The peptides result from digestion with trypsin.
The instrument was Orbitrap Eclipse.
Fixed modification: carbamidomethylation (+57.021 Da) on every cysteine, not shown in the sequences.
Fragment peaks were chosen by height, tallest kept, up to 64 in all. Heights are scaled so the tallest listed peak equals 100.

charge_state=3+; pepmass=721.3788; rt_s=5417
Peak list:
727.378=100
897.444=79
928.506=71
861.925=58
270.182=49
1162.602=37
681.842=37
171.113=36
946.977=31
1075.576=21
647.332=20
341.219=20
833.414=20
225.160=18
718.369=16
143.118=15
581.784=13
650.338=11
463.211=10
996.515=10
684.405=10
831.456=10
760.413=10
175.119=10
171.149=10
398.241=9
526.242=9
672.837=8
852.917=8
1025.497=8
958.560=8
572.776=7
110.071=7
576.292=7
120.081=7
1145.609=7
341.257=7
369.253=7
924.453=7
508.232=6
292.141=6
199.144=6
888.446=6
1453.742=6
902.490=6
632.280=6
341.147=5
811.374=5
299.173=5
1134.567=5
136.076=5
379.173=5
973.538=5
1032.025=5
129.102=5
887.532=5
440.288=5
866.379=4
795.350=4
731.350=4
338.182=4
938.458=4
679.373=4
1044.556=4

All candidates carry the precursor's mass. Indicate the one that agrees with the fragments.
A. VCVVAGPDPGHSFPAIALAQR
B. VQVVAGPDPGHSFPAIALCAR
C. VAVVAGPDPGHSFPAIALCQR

Best fit: C
The b and y ion matches total 3 for A, 4 for B and 22 for C.

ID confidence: firm, 99%
Labelled peaks: 175.119 (y1), 463.211 (y3), 576.292 (y4), 647.332 (y5), 760.413 (y6), 831.456 (y7), 928.506 (y8), 1075.576 (y9), 1162.602 (y10), 650.338 (y11++), 1453.742 (y13), 727.378 (y13++), 833.414 (y15++), 861.925 (y16++), 897.444 (y17++), 946.977 (y18++), 996.515 (y19++), 1032.025 (y20++), 171.113 (b2), 270.182 (b3), 369.253 (b4), 440.288 (b5), 718.369 (y13-H2O++), 852.917 (y16-H2O++), 888.446 (y17-H2O++), 938.458 (y18-NH3++), 143.118 (a2), 341.257 (a4), 171.149 (VV-CO internal), 199.144 (VV internal), 292.141 (PGH internal), 341.147 (AGPD internal), 341.219 (AVVA internal), 379.173 (PGHS internal), 526.242 (PGHSF internal), 110.071 (imm H), 120.081 (imm F)